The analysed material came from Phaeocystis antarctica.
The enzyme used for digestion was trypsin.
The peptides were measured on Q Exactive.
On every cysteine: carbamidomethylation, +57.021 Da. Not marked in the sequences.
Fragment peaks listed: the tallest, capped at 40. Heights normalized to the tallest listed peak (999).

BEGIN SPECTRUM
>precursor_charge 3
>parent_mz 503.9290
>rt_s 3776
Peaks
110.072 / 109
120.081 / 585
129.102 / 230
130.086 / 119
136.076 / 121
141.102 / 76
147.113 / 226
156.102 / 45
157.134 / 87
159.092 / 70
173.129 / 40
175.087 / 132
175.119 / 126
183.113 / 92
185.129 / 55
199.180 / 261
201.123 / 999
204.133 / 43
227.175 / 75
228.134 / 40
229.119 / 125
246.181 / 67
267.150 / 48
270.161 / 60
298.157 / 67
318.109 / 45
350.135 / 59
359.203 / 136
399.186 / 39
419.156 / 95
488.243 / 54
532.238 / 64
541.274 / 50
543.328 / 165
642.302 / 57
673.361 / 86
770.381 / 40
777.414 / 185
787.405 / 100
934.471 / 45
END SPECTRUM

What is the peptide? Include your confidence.
LLSDFFNGKEPSR
Match confidence: near certain

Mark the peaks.
120.081 -> imm(F); 175.119 -> y(1); 199.180 -> a(2); 227.175 -> b(2); 350.135 -> int(SDF); 359.203 -> y(3); 488.243 -> y(4); 541.274 -> y(9) 2+; 642.302 -> y(11) 2+; 673.361 -> y(6); 770.381 -> y(7)-NH3; 787.405 -> y(7); 934.471 -> y(8)

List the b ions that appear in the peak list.
b2.

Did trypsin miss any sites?
Yes, 1; the enzyme did not cut after K9.